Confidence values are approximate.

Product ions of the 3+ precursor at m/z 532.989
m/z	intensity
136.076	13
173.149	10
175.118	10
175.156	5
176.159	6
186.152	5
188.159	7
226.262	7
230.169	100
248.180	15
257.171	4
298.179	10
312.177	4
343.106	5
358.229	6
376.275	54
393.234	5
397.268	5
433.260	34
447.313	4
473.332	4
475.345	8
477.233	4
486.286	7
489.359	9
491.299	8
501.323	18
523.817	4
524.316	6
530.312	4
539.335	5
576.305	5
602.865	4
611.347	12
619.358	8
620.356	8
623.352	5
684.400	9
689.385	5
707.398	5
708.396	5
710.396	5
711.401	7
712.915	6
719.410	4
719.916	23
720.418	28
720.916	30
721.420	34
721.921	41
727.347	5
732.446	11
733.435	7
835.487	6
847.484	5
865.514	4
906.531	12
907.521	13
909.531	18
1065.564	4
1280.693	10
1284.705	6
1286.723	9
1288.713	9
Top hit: [TMT6plex]-YK[TMT6plex]DIQDK[TMT6plex]
Reliability: 99%
Molecular formula: C64[13C]12H124N13[15N]3O20; Intensity explained: 34%; Backbone bonds with an ion: 6 of 6; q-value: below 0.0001; Precursor neutral mass: 1595.945 Da; Order not shown by the fragments: none
Annotated peaks: 230.169 -> tag ion, 376.275 -> y1, 433.260 -> b3++, 136.076 -> immonium Y, 611.347 -> b6++, 732.446 -> y4, 491.299 -> y2, 619.358 -> y3, 393.234 -> b1, 847.484 -> y5, 602.865 -> y6++, 865.514 -> b3

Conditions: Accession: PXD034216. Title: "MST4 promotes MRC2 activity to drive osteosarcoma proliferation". The sample was sourced from Homo sapiens. Conditions of this sample: strain: SaOS-2; material: osteosarcoma cells; tmt mix: MST4 overexpression and empty vector control, three replicates each. Digested with trypsin. Fragmentation: HCD; instrument: Orbitrap Fusion.